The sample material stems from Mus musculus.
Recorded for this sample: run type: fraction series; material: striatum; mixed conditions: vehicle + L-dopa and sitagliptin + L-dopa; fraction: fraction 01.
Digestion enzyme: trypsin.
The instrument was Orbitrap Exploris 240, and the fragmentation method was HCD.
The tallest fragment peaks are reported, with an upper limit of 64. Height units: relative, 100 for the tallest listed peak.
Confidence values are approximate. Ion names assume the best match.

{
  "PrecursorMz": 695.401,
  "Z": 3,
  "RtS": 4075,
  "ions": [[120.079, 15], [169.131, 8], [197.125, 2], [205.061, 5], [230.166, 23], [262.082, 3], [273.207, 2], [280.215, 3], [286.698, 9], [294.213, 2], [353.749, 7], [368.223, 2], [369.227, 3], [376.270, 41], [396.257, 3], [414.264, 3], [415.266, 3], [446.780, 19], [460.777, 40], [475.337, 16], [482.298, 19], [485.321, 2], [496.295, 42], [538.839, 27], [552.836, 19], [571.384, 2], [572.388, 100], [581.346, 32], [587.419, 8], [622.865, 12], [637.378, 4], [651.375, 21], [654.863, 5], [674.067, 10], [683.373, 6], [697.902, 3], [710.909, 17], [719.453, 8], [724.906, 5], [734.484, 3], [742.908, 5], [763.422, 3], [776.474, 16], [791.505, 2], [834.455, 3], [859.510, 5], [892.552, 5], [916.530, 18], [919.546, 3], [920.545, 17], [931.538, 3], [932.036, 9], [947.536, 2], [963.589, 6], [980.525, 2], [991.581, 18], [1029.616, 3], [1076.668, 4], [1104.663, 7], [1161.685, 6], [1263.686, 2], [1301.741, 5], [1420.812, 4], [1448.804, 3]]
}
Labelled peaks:
| m/z | ion |
|---|---|
| 376.270 | y1 +K[TMT6plex] |
| 475.337 | y2 +V |
| 572.388 | y3 +P |
| 286.698 | y3++ |
| 719.453 | y4 +F |
| 776.474 | y5 +G |
| 980.525 | y7 +GM[Oxidation] |
| 587.419 | b1 +[TMT6plex]-K[TMT6plex] |
| 294.213 | b1++ |
| 734.484 | b2 +F |
| 791.505 | b3 +G |
| 396.257 | b3++ |
| 920.545 | b4 +E |
| 460.777 | b4++ |
| 991.581 | b5 +A |
| 496.295 | b5++ |
| 1104.663 | b6 +I |
| 552.836 | b6++ |
| 1161.685 | b7 +G |
| 581.346 | b7++ |
| 654.863 | b8++ +M[Oxidation] |
| 683.373 | b9++ +G |
| 859.510 | y6-CH4SO |
| 916.530 | y7-CH4SO |
| 1029.616 | y8-CH4SO |
| 1301.741 | b9-CH4SO |
| 1448.804 | b10-CH4SO |
| 892.552 | a4 |
| 963.589 | a5 |
| 1076.668 | a6 |
| 674.067 | p-CH4SO+++ |
| 169.131 | int. PV-CO |
| 197.125 | int. PV |
| 205.061 | int. GM[Oxidation] |
| 262.082 | int. GM[Oxidation]G |
| 120.079 | imm(F) |
| 230.166 | cleaved tag |
Likeliest peptide: [TMT6plex]-K[TMT6plex]FGEAIGM[Oxidation]GFPVK[TMT6plex] [99%]
Modifications: a TMT 6/10/11-plex tag on the N-terminus, a TMT 6/10/11-plex tag on K1, oxidation on M8 and a TMT 6/10/11-plex tag on K13
Formula: C89[13C]12H161N18[15N]3O23S
Monoisotopic mass: 2083.2109 Da
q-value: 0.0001